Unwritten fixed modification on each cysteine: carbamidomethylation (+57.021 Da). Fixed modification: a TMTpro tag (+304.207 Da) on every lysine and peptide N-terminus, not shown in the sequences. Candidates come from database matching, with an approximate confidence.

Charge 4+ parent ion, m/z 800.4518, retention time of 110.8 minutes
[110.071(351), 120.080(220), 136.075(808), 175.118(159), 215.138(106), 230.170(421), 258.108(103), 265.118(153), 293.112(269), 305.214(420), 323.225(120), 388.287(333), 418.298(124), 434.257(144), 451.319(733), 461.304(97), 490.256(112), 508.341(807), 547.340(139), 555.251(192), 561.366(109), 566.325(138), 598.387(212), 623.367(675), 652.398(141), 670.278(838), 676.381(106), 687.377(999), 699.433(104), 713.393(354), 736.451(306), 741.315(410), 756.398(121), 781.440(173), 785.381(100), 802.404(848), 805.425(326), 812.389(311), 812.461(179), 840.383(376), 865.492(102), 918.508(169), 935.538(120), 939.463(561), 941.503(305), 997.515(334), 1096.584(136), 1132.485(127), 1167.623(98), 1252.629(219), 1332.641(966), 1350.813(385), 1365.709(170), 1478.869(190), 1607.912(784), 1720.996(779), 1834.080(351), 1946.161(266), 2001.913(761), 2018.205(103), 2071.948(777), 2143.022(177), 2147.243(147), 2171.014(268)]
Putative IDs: {"EIEELKQELILAEIHN[Deamidated]GVEQVR": 0.99}
Elemental formula: C129[13C]14H238N32[15N]4O45 | Monoisotopic mass: 3197.7793 Da | Mass error: -0.4 ppm | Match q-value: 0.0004 | Protein match: Aminoacyl tRNA synthase complex-interacting multifunctional protein 1 (Aimp1, P31230) | Protein's organism: Mus musculus
Labelled peaks: 687.377 [y6], 802.404 [y7], 1607.912 [b8], 1720.996 [b9], 939.463 [y8], 305.214 [intact tag], 1350.813 [b6], 110.071 [H immonium], 1834.080 [b10], 805.425 [b4], 1252.629 [y11], 1478.869 [b7], 1365.709 [y12], 918.508 [b5], 175.118 [y1], 2147.243 [b13], 434.257 [b1], 547.340 [b2], 676.381 [b3], 2018.205 [b12], 785.381 [y7-NH3]

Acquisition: Taxon: Mus musculus. The sample: material: chondrocytes; extract: total protein (unenriched); fraction: 09. The protease used was trypsin. Acquisition instrument: Orbitrap Fusion Lumos.